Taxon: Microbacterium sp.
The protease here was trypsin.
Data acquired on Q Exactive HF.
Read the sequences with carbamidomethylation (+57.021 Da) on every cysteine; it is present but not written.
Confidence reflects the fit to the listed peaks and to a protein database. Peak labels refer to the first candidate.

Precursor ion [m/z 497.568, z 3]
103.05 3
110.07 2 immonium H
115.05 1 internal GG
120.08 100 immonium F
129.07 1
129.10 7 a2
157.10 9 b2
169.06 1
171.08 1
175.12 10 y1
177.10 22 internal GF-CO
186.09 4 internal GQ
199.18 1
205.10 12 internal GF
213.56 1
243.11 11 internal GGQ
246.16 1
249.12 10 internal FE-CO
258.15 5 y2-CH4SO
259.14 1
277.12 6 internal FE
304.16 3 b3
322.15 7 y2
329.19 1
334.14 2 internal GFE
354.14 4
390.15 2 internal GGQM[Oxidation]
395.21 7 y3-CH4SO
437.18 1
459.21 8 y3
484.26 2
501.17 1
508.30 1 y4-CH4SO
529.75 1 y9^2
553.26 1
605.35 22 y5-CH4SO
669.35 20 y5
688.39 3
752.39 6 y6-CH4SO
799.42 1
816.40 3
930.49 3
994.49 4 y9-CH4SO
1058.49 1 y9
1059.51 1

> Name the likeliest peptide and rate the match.
VGFEGGQM[Oxidation]PLHM[Oxidation]R - near certain, 99%

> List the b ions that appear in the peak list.
b2 and b3.

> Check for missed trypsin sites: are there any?
None.

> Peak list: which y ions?
y1, y2, y3, y5 and y9.

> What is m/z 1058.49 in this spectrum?
Identity of m/z 1058.49: y9 - the last 9 residues (GGQMPLHMR), charge 1+.